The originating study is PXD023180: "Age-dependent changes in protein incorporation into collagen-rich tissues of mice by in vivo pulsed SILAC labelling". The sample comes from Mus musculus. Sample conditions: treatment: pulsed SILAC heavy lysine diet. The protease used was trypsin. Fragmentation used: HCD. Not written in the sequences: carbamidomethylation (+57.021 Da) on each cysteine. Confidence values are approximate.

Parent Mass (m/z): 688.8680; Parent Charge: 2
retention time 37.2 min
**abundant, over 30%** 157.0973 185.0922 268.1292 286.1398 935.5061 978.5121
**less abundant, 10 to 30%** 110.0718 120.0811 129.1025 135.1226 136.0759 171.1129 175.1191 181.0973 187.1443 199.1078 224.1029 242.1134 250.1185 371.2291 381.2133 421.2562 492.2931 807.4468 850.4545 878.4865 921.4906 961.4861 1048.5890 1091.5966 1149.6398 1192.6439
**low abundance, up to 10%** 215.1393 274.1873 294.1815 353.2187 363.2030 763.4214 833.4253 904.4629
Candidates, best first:
#1 SPTLGASNR[Deamidated]AFVR (prob. 90%)
Mods: citrullination on R9
Monoisotopic mass: 1375.7208 Da
Precursor mass error: +0.5 ppm
Neutral mass: 1375.721 Da
Stretches of unproven order: S1-P2, N8-R9
Fragment assignments: 175.1191 [y(1)] | 274.1873 [y(2)] | 421.2562 [y(3)] | 492.2931 [y(4)] | 763.4214 [y(6)] | 850.4545 [y(7)] | 921.4906 [y(8)] | 978.5121 [y(9)] | 1091.5966 [y(10)] | 1192.6439 [y(11)] | 185.0922 [b(2)] | 286.1398 [b(3)] | 833.4253 [y(7)-NH3] | 904.4629 [y(8)-NH3] | 961.4861 [y(9)-NH3] | 268.1292 [b(3)-H2O] | 381.2133 [b(4)-H2O] | 157.0973 [a(2)] | 171.1129 [int(LG)] | 181.0973 [int(PT-H2O)] | 187.1443 [int(TL-CO)] | 199.1078 [int(PT)] | 215.1393 [int(TL)] | 120.0811 [Imm-F]